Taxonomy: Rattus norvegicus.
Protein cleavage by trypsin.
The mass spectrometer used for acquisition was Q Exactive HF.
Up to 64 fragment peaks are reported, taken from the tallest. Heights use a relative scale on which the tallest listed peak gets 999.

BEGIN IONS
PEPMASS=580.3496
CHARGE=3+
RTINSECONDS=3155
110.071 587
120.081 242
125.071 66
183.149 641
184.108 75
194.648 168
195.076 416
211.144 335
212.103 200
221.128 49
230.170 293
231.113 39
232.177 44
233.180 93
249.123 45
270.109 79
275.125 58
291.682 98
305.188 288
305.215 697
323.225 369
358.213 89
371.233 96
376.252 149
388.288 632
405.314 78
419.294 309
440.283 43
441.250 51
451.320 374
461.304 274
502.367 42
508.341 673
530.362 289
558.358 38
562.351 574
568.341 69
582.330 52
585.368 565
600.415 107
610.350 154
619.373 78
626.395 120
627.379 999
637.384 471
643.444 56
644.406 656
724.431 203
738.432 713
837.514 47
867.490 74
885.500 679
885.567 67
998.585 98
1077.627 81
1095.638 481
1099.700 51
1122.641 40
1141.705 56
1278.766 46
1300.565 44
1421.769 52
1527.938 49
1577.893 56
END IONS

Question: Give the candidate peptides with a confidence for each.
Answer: NPK(+304.21)PIFTEGK(+304.21)
Match probability: 99%

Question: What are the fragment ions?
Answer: 627.379: b3-NH3 | 738.432: y4 | 305.215: cleaved tag | 885.500: y5 | 508.341: y2 | 644.406: b3 | 183.149: internal PI-CO | 1095.638: y7 | 637.384: y3 | 195.076: b2-NH3 | 451.320: y1 | 211.144: internal PI | 530.362: internal PK(+304.21) | 120.081: imm. F | 724.431: b4-NH3 | 212.103: b2 | 626.395: b3-H2O | 998.585: y6 | 371.233: b4^2 | 358.213: internal PIF | 1077.627: y7-H2O | 619.373: y3-H2O | 184.108: a2 | 867.490: y5-H2O | 643.444: internal K(+304.21)PI | 221.128: internal FT-CO | 1527.938: y8 | 837.514: b5-NH3 | 249.123: internal FT | 502.367: internal PK(+304.21)-CO | 231.113: internal FT-H2O

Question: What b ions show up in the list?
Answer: b2, b3 and b4.

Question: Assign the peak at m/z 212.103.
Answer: For m/z 212.103, the assignment is b2: the first 2 residues (NP), charge 1+.

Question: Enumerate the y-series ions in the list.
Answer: y1, y2, y3, y4, y5, y6, y7 and y8.